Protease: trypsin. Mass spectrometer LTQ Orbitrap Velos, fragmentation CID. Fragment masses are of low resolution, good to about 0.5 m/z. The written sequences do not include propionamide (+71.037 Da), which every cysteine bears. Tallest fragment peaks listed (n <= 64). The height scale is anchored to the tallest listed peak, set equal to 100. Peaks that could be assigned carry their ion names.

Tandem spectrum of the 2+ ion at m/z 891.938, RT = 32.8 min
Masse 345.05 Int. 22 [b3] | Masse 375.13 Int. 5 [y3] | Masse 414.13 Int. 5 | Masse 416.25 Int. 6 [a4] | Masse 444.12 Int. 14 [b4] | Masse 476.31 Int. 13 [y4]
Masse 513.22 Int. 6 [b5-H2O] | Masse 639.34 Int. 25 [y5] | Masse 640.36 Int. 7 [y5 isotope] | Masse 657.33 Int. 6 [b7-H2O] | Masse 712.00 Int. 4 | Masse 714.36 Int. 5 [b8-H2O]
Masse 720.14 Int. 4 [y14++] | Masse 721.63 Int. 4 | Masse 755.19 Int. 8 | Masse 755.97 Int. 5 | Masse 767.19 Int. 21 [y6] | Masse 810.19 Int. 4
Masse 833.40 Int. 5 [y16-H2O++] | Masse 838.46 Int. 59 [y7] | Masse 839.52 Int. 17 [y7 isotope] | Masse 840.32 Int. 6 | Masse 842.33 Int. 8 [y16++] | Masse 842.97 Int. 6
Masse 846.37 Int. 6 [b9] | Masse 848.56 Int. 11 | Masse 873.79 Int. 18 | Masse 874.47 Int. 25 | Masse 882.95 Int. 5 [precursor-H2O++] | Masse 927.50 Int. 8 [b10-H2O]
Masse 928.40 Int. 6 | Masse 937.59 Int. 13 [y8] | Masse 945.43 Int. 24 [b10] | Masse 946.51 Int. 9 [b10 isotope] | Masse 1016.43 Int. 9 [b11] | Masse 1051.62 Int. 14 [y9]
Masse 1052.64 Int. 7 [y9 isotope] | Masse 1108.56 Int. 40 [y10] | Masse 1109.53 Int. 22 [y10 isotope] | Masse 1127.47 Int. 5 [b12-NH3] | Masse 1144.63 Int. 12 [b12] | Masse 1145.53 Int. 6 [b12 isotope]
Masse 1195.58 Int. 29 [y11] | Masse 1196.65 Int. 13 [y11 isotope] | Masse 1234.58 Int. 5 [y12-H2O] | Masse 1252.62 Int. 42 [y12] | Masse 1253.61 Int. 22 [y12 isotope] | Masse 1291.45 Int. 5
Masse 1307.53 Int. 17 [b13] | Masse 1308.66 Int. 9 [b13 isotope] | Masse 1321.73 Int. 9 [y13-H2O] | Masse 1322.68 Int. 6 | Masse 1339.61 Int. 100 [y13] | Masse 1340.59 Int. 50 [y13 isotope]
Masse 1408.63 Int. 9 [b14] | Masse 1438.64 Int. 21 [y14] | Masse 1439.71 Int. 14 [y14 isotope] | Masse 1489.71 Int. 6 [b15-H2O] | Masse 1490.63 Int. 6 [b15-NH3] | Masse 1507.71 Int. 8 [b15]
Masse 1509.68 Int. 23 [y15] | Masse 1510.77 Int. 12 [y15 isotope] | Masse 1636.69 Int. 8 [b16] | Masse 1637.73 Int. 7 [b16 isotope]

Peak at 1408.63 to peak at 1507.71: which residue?
Between the peaks lies a gap of 99.08, matching valine (V), for which the residue mass is 99.07.

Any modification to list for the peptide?
No, none.

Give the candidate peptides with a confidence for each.
VCAVSGSGNVAQYTVEK
Conf.: 0.99

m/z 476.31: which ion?
m/z 476.31 represents y4, namely the last 4 residues (TVEK), charge 1+.

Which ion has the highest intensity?
The peak at m/z 1339.61 is assigned to y13, which represents the last 13 residues (SGSGNVAQYTVEK), charge 1+.